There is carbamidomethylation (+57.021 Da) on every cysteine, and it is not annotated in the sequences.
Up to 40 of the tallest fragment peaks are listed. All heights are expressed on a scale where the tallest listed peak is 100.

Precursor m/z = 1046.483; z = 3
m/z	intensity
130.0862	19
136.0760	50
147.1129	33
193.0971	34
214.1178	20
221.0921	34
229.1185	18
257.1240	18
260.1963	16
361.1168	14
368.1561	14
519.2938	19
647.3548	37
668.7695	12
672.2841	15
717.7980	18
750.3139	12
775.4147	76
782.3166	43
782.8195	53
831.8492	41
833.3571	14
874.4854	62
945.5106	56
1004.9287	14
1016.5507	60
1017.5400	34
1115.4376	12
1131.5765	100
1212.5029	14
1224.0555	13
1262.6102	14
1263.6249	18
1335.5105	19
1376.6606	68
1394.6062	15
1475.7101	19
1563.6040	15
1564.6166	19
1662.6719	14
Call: GYMGECGFRGGYVEVVNMDAAVQQQMLK
ID confidence: firm, 99%
PTMs: only the fixed ones; Calculated monoisotopic mass: 3136.4239 Da; Bonds covered: 17 of 27
Peak assignments: 147.11 [y1]; 260.20 [y2]; 519.29 [y4]; 647.35 [y5]; 775.41 [y6]; 874.49 [y7]; 945.51 [y8]; 1016.55 [y9]; 1131.58 [y10]; 1262.61 [y11]; 1376.66 [y12]; 1475.71 [y13]; 221.09 [b2]; 1115.44 [b10]; 1335.51 [b12]; 717.80 [b13^2+]; 782.32 [b14^2+]; 1662.67 [b15]; 831.85 [b15^2+]; 130.09 [y1-17]; 193.10 [a2]; 214.12 [VN internal]; 229.12 [VE internal]; 257.12 [QQ internal]; 361.12 [NMD internal]; 136.08 [Y immonium]; 782.82 [b14^2+ isotope]

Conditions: The sample was sourced from Homo sapiens. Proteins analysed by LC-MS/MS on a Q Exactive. Conditions of this sample: method: Q Exactive, LC-MS/MS. Digestion: trypsin. Frag. method: HCD.